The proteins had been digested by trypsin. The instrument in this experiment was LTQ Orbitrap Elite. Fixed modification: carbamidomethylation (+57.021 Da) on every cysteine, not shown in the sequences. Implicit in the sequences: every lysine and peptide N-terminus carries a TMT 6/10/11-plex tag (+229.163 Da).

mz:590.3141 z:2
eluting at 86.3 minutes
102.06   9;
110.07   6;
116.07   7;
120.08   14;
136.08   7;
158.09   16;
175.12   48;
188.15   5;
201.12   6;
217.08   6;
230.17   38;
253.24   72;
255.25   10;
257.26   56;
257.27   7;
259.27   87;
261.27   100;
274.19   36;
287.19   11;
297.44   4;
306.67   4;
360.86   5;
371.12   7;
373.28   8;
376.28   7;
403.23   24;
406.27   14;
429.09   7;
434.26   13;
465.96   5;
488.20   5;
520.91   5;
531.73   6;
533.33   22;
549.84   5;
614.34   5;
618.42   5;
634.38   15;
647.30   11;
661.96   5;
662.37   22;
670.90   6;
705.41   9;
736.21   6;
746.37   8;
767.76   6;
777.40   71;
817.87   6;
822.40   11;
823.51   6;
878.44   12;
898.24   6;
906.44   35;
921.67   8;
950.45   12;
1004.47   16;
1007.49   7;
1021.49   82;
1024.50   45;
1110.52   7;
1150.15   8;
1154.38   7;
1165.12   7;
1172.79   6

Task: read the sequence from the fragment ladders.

Given a precursor m/z of 590.3141 and a charge of 2+, the neutral mass equals 1178.614 Da.

The y ions, taken from the C-terminus, build up from water plus a proton (19.018):
y1 175.12: +156.10 = R
y2 274.19: +99.07 = V
y3 403.23: +129.04 = E
y5 647.30: +244.07 = a gap that fits D + E, or M(+15.99) + P (order open)
y6 746.37: +99.07 = V
Whole peptide (MH+) minus the last y ion: 433.25 = a gap that fits F + G, after taking off the terminal +229.16 (order open)

b ions in order from the N-terminus, measured from a proton (1.007):
b1 287.19: +286.18 = G with the terminal +229.16
b2 434.26: +147.07 = F
b3 533.33: +99.07 = V
b4 662.37: +129.04 = E
b5 777.40: +115.03 = D
b6 906.44: +129.04 = E
Last b ion to MH+ minus water: 255.17 = a gap that fits R + V (order open)

The matched peptide is GFVEDEVR, calculated mass 1178.613 Da.

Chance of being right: 99%
What each peak is:
* 102.06 = imm E
* 120.08 = imm F
* 158.09 = y1-NH3
* 175.12 = y1
* 230.17 = intact tag
* 274.19 = y2
* 287.19 = b1
* 403.23 = y3
* 406.27 = a2
* 434.26 = b2
* 533.33 = b3
* 634.38 = a4
* 647.30 = y5
* 662.37 = b4
* 746.37 = y6
* 777.40 = b5
* 878.44 = a6
* 906.44 = b6